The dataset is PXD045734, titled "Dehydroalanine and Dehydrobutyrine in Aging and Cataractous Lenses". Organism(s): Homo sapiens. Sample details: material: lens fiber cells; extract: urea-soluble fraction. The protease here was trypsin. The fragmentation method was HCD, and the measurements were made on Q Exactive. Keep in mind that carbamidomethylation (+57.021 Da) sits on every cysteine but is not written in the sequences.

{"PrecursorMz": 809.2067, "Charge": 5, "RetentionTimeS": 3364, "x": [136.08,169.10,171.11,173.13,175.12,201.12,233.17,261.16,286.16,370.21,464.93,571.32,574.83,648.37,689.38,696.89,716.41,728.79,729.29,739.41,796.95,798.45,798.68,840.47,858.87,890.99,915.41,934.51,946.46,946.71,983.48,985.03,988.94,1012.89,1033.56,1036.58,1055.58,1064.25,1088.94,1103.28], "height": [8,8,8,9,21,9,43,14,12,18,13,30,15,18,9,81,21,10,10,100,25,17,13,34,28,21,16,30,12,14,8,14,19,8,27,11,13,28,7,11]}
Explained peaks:
175.12 y1
716.41 y6
574.83 y9^2
648.37 y10^2
696.89 y11^2
464.93 y11^3
796.95 y13^2
840.47 y14^2
890.99 y15^2
934.51 y16^2
985.03 y17^2
1033.56 y18^2
689.38 y18^3
261.16 b2
858.87 b14^2
915.41 b15^2
988.94 b16^2
233.17 a2
173.13 int(SL-CO)
201.12 int(SL)
136.08 Imm-Y
Call: LFDQFFGEHLLESDLFPTSTSLSPFYLRPPSFLR + a potassium ion in place of a proton (+37.956 Da) (site open), possible, 40%